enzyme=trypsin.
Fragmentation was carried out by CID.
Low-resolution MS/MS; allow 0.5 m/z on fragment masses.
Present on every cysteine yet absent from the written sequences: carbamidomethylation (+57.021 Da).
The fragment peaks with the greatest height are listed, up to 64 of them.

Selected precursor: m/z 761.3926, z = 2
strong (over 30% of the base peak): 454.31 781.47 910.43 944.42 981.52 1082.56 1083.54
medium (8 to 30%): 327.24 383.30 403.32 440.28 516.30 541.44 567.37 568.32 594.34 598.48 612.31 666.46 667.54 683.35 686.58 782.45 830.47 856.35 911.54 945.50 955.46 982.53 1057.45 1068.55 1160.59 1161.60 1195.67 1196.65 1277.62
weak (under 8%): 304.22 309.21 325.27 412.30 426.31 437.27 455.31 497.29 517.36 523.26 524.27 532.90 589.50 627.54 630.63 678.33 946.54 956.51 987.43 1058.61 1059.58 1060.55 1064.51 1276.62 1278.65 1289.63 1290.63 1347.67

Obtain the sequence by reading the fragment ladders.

Neutral precursor mass: 1520.771 Da, from m/z 761.3926 at charge 2+.

y ladder, starting at 19.018 for water plus a proton, read from the C-terminus:
y 383.30: +364.28 = residues not identified by this step
y 454.31: +71.01 = A
y 567.37: +113.06 = L/I
y 666.46: +99.09 = V
y 781.47: +115.01 = D
y 910.43: +128.96 = E
y 981.52: +71.09 = A
y 1082.56: +101.04 = T
y 1195.67: +113.11 = L/I
Subtract the last y ion from the whole peptide (MH+): 326.11 = perhaps Y + Y

From the N-terminus, the b series, with one proton (1.007) as its origin:
b 327.24: +326.23 = perhaps Y + Y
b 440.28: +113.04 = L/I
b 541.44: +101.16 = T
b 612.31: +70.87 = A
b 856.35: +244.04 = a gap consistent with D + E, or F + P, or L/I + M, or M(+15.99) + P
b 955.46: +99.11 = V
b 1068.55: +113.09 = L/I
b 1276.62: +208.07 = a gap consistent with A + H
b 1347.67: +71.05 = A
Difference between MH+ less water and the last b ion: 156.10 = R

The complement of y 383.30 lies 137.13 from b 1276.62: H

Putting the steps together: <gap 326.23>LTAEDVLAHAR. This is not a full sequence. L is written for L/I.

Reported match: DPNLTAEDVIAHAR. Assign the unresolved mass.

Gap 326.23 -> DPN (326.123)
Peptide mass: 1520.758 Da (calculated).

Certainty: 0.99
Labelled peaks:
383.30 y3
454.31 y4
567.37 y5
666.46 y6
781.47 y7
910.43 y8
981.52 y9
1082.56 y10
1195.67 y11
598.48 y11++
327.24 b3
440.28 b4
541.44 b5
612.31 b6
856.35 b8
955.46 b9
1068.55 b10
1276.62 b12
1347.67 b13
437.27 y4-NH3
1064.51 y10-H2O
532.90 y10-H2O++
589.50 y11-H2O++
309.21 b3-H2O
523.26 b5-H2O
594.34 b6-H2O
412.30 a4
455.31 y4 isotope
568.32 y5 isotope
667.54 y6 isotope
782.45 y7 isotope
911.54 y8 isotope
956.51 b9 isotope
982.53 y9 isotope
1083.54 y10 isotope
1196.65 y11 isotope